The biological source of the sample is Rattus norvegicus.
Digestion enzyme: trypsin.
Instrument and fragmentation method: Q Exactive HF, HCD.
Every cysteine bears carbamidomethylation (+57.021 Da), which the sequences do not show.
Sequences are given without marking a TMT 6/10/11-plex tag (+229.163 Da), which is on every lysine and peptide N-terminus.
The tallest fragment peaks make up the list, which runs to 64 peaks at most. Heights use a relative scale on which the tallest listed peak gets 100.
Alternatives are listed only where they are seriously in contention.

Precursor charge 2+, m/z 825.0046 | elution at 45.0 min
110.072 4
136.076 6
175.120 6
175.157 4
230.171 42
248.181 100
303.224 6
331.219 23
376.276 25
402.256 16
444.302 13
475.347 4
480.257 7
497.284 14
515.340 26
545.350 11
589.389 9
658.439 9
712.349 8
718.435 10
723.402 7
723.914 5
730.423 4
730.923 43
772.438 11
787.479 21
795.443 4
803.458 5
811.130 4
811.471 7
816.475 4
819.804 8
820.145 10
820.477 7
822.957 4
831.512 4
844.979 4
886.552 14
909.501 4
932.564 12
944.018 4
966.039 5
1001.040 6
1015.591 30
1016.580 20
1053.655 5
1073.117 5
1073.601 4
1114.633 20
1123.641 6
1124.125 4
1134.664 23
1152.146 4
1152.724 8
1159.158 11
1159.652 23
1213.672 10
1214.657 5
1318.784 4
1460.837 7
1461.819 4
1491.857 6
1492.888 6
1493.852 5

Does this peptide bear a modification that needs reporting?
Nope.

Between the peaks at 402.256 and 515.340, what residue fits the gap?
With a residue mass of 113.084, leucine or isoleucine (L/I) matches the gap of 113.084.

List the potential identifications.
TALPLNTIVPPQR [99%]

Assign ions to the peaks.
y1+ = 175.12 | intact tag = 230.17 | a1+ = 303.22 | b1+ = 331.22 | b2+ = 402.26 | y4-NH3+ = 480.26 | y4+ = 497.28 | b3+ = 515.34 | b8+ = 1053.66 | y10+ = 1134.66 | b9+ = 1152.72 | y12+ = 1318.78

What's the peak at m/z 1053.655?
m/z 1053.655 is due to b8+, that is, the first 8 residues (TALPLNTI), charge 1+.

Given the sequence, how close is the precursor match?
Using the theoretical m/z of 825.0010, one obtains an error of +4.3 ppm.

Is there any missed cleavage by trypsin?
No missed sites.